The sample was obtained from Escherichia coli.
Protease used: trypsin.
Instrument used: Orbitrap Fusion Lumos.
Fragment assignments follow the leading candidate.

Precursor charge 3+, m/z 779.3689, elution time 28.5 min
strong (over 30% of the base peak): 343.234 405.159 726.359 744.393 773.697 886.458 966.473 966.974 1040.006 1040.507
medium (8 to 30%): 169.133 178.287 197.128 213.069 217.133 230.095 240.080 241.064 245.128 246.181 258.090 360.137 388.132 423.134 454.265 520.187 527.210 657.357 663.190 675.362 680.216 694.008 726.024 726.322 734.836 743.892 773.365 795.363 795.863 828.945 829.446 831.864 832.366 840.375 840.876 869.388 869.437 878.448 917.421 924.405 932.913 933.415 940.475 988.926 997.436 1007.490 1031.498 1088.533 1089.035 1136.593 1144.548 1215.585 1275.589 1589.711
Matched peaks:
246.181  y2
343.234  y3
657.357  y6
869.437  y8
940.475  y9
1136.593  y11
675.362  y13^2
743.892  y14^2
828.945  y16^2
886.458  y17^2
966.473  y18^2
1040.006  y19^2
1088.533  y20^2
726.024  y20^3
258.090  b2
405.159  b3
680.216  b5
840.375  b15^2
932.913  b17^2
997.436  b18^2
454.265  y4-H2O
1031.498  y19-NH3^2
240.080  b2-H2O
831.864  b15-NH3^2
924.405  b17-NH3^2
988.926  b18-NH3^2
230.095  a2
773.365  precursor-H2O^3
773.697  precursor-NH3^3
169.133  internal PV-CO
197.128  internal PV
217.133  internal PF-CO
245.128  internal PF
423.134  internal FC(+57.02)D
520.187  internal PFC(+57.02)D
527.210  internal PDANE
726.359  y20^3 iso1
744.393  y14^2 iso1
829.446  y16^2 iso1
832.366  b15-NH3^2 iso1
840.876  b15^2 iso1
933.415  b17^2 iso1
966.974  y18^2 iso1
1040.507  y19^2 iso1
1089.035  y20^2 iso1
First choice: C(+57.02)PFC(+57.02)DVAHGRPVAPDANEPVK, probability 99%
PTMs: carbamidomethylation on C1 and carbamidomethylation on C4; Calculated mass: 2335.0838 Da; Matched intensity: 83%; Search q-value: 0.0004